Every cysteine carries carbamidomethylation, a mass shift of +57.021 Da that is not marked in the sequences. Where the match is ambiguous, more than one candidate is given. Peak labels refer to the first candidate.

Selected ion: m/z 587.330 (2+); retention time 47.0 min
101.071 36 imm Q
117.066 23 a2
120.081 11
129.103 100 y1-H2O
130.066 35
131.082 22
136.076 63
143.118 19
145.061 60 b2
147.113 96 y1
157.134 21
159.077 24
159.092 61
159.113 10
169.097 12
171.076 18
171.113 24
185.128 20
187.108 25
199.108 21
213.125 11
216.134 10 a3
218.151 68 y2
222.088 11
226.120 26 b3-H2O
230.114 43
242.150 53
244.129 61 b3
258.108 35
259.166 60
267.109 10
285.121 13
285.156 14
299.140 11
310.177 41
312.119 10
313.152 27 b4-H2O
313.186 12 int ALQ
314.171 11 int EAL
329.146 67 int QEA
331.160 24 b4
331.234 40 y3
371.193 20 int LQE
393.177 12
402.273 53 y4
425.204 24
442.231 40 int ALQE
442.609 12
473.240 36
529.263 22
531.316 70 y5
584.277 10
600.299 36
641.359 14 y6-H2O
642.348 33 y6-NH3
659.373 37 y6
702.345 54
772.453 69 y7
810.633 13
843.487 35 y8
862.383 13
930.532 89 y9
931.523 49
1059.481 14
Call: SGVSALQEALAK, almost certain, 99%
Formula: C50H88N14O18 | Source protein: phenylalanine--tRNA ligase (pheS, A0A0B7GVG9)

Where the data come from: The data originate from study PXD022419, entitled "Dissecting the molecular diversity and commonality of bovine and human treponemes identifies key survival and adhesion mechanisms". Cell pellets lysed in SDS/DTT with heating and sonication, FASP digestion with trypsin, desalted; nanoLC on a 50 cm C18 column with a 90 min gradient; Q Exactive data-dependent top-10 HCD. Experimental condition: material: cell pellet. Cleavage enzyme: trypsin. The data come from Q Exactive.